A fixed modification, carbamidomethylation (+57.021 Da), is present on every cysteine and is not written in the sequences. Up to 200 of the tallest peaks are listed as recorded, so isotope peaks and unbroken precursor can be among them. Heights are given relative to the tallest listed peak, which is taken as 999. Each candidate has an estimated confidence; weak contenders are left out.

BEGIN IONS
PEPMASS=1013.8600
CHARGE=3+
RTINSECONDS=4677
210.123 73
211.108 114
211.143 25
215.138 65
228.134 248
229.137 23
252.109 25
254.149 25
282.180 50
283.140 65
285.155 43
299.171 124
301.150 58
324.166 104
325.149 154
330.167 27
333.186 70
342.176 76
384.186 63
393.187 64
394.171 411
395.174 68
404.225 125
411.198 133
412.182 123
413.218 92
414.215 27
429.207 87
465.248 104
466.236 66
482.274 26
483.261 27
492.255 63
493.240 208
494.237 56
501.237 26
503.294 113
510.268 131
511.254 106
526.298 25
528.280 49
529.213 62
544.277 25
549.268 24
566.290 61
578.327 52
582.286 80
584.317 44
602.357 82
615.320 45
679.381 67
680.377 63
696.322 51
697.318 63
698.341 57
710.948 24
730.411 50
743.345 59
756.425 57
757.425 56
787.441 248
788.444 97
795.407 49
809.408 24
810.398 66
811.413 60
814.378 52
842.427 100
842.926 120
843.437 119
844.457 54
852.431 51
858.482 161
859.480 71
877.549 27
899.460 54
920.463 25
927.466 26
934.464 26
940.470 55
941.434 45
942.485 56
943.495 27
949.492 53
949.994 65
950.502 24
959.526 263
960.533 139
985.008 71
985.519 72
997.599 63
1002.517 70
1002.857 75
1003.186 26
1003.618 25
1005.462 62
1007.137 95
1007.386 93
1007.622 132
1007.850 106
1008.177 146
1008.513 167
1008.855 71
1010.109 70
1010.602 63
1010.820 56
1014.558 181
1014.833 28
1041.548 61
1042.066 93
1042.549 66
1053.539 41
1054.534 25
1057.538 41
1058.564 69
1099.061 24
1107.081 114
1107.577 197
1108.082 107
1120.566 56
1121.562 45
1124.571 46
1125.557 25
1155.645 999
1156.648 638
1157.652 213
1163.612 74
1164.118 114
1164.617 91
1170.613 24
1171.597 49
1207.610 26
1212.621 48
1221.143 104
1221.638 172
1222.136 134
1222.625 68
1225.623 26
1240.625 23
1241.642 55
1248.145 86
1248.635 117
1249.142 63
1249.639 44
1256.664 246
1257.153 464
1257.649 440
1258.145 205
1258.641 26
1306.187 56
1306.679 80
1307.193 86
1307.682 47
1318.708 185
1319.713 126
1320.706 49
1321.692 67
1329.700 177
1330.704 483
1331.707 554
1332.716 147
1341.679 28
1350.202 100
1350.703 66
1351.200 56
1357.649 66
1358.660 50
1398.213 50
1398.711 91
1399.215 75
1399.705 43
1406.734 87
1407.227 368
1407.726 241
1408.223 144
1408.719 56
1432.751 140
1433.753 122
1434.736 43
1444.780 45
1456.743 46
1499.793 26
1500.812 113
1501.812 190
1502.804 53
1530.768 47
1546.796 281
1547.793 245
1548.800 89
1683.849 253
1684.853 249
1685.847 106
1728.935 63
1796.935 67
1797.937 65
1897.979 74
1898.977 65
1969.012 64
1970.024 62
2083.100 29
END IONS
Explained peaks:
y3 333.19
y4 404.23
y5 503.29
y6 602.36
y7 730.41
y8 787.44
y9 858.48
y10 959.53
y12 1155.65
y12++ 578.33
y13 1318.71
y14 1432.75
y15 1546.80
y16 1683.85
y16++ 842.43
y17 1796.94
y18 1897.98
y18++ 949.49
y19 1969.01
y19++ 985.01
y20++ 1041.55
y21++ 1107.08
y22++ 1163.61
y23++ 1221.14
y24++ 1256.66
y25++ 1306.19
y27++ 1406.73
b2 228.13
b3 342.18
b4 429.21
b5 528.28
y10-NH3 942.49
y23-NH3++ 1212.62
y24-NH3++ 1248.15
y27-NH3++ 1398.21
b2-H2O 210.12
b2-NH3 211.11
b3-H2O 324.17
b3-NH3 325.15
b4-H2O 411.20
b4-NH3 412.18
b5-H2O 510.27
b5-NH3 511.25
b6-NH3 582.29
b7-H2O 696.32
b7-NH3 697.32
b8-H2O 809.41
b8-NH3 810.40
b9-H2O 940.47
b9-NH3 941.43
b10-H2O 1053.54
b11-H2O 1124.57
b11-NH3 1125.56
b12-H2O 1225.62
b15-H2O++ 795.41
b16-H2O++ 852.43
b17-NH3++ 934.46
precursor-H2O+++ 1007.85
TL internal 215.14
HN internal 252.11
VNS-H2O internal 283.14
GQV internal 285.16
VNS internal 301.15
TLHN internal 466.24
HNNY internal 529.21
b2 iso1 229.14
y8 iso1 788.44
y16++ iso1 842.93
y9 iso1 859.48
y10-NH3 iso1 943.50
y18++ iso1 949.99
y18++ iso2 950.50
y10 iso1 960.53
precursor-H2O+++ iso1 1008.18
precursor-H2O+++ iso2 1008.51
precursor-H2O+++ iso3 1008.86
b10-H2O iso1 1054.53
y21++ iso1 1107.58
y21++ iso2 1108.08
y12 iso1 1156.65
y12 iso2 1157.65
y22++ iso1 1164.12
y22++ iso2 1164.62
y23++ iso1 1221.64
y23++ iso2 1222.14
y25++ iso1 1306.68
y13 iso1 1319.71
y13 iso2 1320.71
y27-NH3++ iso1 1398.71
y27-NH3++ iso2 1399.22
y27-NH3++ iso3 1399.71
y14 iso1 1433.75
y15 iso1 1547.79
y15 iso2 1548.80
y16 iso1 1684.85
y16 iso2 1685.85
y17 iso1 1797.94
y18 iso1 1898.98
y19 iso1 1970.02
Putative peptide: QVNSVADIMLATLHNNYPVTAGQVVAGTR
Certainty: confident
Modifications: none
Molecular formula: C131H215N39O42S
Calculated monoisotopic mass: 3038.5608 Da
Mass error: -0.8 ppm
Explained intensity: 55%
Bonds covered: 24 of 28
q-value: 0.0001
Observed mass: 3038.558 Da

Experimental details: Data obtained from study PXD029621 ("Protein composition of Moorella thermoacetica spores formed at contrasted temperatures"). Species of origin: Moorella thermoacetica ATCC 39073. Sample details: strain: ATCC 39073; material: spores; treatment: sporulation at 55 °C; medium: meat liver agar; extract: total spore protein extract. Proteins were cut into peptides with trypsin. Measured on Exactive Plus (HCD).